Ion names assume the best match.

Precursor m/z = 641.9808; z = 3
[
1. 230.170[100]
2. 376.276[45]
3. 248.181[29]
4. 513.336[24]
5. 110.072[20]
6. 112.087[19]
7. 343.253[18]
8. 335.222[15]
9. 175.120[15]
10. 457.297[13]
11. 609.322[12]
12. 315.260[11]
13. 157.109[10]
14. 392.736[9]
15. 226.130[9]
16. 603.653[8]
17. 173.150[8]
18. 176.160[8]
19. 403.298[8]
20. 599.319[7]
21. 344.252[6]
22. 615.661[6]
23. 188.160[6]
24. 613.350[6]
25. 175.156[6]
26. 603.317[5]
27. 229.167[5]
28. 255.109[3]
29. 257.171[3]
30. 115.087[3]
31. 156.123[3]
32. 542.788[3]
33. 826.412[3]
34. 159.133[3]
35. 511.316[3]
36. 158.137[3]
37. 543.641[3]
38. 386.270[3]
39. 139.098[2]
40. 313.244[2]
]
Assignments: 230.170 [intact tag], 376.276 [y(1)], 513.336 [y(2)], 110.072 [H immonium], 112.087 [R-NH3 immonium], 343.253 [b(1)], 335.222 [y(3)++], 457.297 [b(2)], 609.322 [parent-H3PO4+++], 315.260 [a(1)], 392.736 [y(4)++], 344.252 [b(1) 13C], 613.350 [b(4)-H3PO4], 257.171 [y(2)++], 542.788 [y(7)++]
Sequence: (tmt)-LNSS(ph)ENGEDRHK(tmt)
Conf.: uncertain
Also possible: (tmt)-LNS(ph)SENGEDRHK(tmt), uncertain
Protein: Arginine/serine-rich coiled-coil protein 2 (RSRC2, Q7L4I2); Measured neutral mass: 1922.921 Da

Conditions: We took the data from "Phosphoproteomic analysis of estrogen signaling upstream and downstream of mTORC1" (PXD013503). The biological source of the sample is Homo sapiens. Conditions of this sample: strain: MCF-7; material: cells; mixed conditions: estrogen; estrogen plus rapamycin. Spectra were acquired on Q Exactive.